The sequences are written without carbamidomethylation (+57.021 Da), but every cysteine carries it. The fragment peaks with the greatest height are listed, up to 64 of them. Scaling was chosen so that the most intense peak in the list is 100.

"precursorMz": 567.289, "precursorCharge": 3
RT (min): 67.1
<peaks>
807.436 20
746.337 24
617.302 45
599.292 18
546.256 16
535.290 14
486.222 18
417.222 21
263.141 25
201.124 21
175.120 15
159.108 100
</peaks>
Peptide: DLQELIELEAENQR
Certainty: 99%
Chemical formula: C71H118N20O28
Calculated monoisotopic mass: 1698.8424 Da
Backbone bonds with an ion: 7 of 13
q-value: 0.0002
Protein's organism: Brucella abortus
Neutral mass: 1698.845 Da
Order not shown by the fragments: D1-E4, I6-L8, N12-Q13
Annotated peaks: 175.12 [y1], 417.22 [y3], 546.26 [y4], 617.30 [y5], 746.34 [y6], 486.22 [b4], 599.29 [b5], 201.12 [a2]

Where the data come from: The biological material was derived from Brucella abortus. The digesting enzyme was trypsin. Run on Q Exactive.